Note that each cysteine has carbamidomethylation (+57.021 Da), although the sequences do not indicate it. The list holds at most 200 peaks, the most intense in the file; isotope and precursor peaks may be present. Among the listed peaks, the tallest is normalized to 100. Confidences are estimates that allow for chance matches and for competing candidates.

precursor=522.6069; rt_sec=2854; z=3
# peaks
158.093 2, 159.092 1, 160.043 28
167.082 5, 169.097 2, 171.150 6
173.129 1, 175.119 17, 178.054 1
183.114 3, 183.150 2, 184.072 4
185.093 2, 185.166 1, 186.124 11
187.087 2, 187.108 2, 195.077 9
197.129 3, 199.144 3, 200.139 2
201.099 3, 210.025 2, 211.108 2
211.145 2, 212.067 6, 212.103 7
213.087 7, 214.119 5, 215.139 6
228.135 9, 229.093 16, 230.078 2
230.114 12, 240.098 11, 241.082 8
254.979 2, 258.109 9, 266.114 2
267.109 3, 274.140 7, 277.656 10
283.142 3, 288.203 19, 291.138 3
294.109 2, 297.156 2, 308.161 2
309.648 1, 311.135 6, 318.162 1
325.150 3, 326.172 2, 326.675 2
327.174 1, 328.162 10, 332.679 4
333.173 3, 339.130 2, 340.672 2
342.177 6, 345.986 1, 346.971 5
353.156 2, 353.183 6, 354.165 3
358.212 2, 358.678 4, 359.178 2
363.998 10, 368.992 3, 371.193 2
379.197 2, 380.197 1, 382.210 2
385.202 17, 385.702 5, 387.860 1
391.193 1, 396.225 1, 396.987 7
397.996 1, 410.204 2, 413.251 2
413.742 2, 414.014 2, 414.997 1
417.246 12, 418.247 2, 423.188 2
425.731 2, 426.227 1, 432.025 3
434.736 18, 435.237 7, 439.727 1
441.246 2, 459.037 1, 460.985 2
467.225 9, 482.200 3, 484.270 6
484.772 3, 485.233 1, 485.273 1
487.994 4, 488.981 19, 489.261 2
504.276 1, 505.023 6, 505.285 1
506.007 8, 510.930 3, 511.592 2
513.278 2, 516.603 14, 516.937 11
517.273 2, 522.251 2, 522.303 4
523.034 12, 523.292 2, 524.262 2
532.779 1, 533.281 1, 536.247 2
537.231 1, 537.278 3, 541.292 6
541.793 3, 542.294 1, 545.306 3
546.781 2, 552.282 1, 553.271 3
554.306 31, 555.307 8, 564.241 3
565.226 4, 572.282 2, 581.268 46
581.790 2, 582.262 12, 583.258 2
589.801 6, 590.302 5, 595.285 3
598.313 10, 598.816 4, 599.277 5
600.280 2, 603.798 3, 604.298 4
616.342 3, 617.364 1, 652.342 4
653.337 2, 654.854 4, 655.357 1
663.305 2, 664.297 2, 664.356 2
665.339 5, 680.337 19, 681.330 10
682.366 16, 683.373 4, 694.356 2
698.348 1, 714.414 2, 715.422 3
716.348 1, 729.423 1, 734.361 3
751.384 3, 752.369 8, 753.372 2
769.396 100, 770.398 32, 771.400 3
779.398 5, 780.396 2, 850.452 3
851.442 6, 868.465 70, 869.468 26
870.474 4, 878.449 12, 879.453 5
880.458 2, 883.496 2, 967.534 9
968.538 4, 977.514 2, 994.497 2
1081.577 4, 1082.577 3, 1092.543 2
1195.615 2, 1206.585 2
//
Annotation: 175.12: y1; 288.20: y2; 417.25: y3; 554.31: y4; 277.66: y4 2+; 682.37: y5; 769.40: y6; 385.20: y6 2+; 868.47: y7; 434.74: y7 2+; 967.53: y8; 484.27: y8 2+; 1081.58: y9; 541.29: y9 2+; 1195.62: y10; 598.31: y10 2+; 654.85: y11 2+; 258.11: b2; 371.19: b3; 485.23: b4; 599.28: b5; 698.35: b6; 158.09: y1-NH3; 537.28: y4-NH3; 664.36: y5-H2O; 665.34: y5-NH3; 332.68: y5-H2O 2+; 333.17: y5-NH3 2+; 751.38: y6-H2O; 752.37: y6-NH3; 850.45: y7-H2O; 851.44: y7-NH3; 425.73: y7-H2O 2+; 426.23: y7-NH3 2+; 532.78: y9-NH3 2+; 589.80: y10-NH3 2+; 240.10: b2-H2O; 241.08: b2-NH3; 353.18: b3-H2O; 354.17: b3-NH3; 467.23: b4-H2O; 581.27: b5-H2O; 680.34: b6-H2O; 994.50: b9-H2O; 230.11: a2; 516.60: parent-H2O 3+; 169.10: VS-H2O internal; 171.15: VV-CO internal; 186.12: NV-CO internal; 187.11: VS internal; 199.14: VV internal; 200.14: IN-CO internal; 201.10: NN-CO internal; 214.12: NV internal; 228.14: IN internal; 229.09: NN internal; 267.11: HE internal; 328.16: NNV internal; 342.18: INN internal; 353.16: SQH internal; 380.20: HEL internal; 441.25: INNV internal; 482.20: SQHE internal; 385.70: y6 2+ isotope; 418.25: y3 isotope; 435.24: y7 2+ isotope; 484.77: y8 2+ isotope; 485.27: y8 2+ 2nd isotope; 516.94: parent-H2O 3+ isotope; 517.27: parent-H2O 3+ 2nd isotope; 533.28: y9-NH3 2+ isotope; 541.79: y9 2+ isotope; 542.29: y9 2+ 2nd isotope; 555.31: y4 isotope; 590.30: y10-NH3 2+ isotope; 598.82: y10 2+ isotope; 600.28: b5 isotope; 655.36: y11 2+ isotope; 683.37: y5 isotope; 753.37: y6-NH3 isotope; 770.40: y6 isotope; 771.40: y6 2nd isotope; 869.47: y7 isotope; 870.47: y7 2nd isotope; 968.54: y8 isotope; 1082.58: y9 isotope
Proposed sequence: QEINNVVSQHELR
Certainty: very strong
Formula: C65H108N22O23
Calculated mass: 1564.7958 Da
Backbone bonds with an ion: 11 of 12
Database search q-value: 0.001
Species: Chlamydomonas reinhardtii
Measured neutral mass: 1564.799 Da
Stretches of unproven order: Q1-E2

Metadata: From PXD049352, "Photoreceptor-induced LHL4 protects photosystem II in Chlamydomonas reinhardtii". This sample is of Chlamydomonas reinhardtii origin. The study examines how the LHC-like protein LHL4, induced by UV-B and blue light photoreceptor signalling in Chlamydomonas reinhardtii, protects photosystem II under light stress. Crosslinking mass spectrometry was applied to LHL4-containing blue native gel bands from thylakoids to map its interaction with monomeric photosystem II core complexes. The proteins had been digested by trypsin. Instrument used: Orbitrap Exploris 480.